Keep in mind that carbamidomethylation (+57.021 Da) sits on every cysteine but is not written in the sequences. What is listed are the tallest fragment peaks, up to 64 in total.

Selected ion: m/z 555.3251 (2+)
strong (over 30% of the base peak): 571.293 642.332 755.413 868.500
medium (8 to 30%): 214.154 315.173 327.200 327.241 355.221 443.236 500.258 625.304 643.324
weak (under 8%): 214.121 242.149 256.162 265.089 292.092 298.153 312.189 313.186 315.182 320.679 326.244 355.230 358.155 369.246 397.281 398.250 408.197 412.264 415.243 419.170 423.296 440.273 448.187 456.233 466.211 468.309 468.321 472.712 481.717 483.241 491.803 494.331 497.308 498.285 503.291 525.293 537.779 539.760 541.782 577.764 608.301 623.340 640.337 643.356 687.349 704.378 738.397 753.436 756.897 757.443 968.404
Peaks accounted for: 642.332 -> y(7); 755.413 -> y(8); 571.293 -> y(6); 868.500 -> y(9); 500.258 -> y(5); 327.241 -> a(4); 625.304 -> y(7)-NH3; 214.154 -> a(3); 443.236 -> y(4); 355.230 -> b(4); 242.149 -> b(3); 468.321 -> b(5); 298.153 -> y(3)-NH3; 313.186 -> internal LAAG; 326.244 -> internal VIL; 397.281 -> internal AVIL; 315.182 -> y(3); 738.397 -> y(8)-NH3
ID: AAVILAAGQGT(-h2o)R (prob. 0.85)
Modifications: dehydration on T11 | Elemental formula: C48H84N16O14 | Theoretical neutral mass: 1108.6353 Da | Explained intensity: 63% | Cleavages seen: 7 of 11 | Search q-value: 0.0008 | Source protein: Bifunctional protein GlmU (glmU, B8GYT1) | Taxon: Caulobacter vibrioides | Precursor neutral mass: 1108.636 Da

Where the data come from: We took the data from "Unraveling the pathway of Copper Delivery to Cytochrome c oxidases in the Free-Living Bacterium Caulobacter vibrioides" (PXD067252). Source organism: Caulobacter vibrioides NA1000. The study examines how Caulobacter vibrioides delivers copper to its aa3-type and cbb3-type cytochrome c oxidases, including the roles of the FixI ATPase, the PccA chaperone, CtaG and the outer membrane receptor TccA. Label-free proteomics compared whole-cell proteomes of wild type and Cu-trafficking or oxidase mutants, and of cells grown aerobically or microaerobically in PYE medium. Sample conditions: strain: NA1000; material: whole cells. Protease for the digest: trypsin. Acquisition instrument: timsTOF Pro.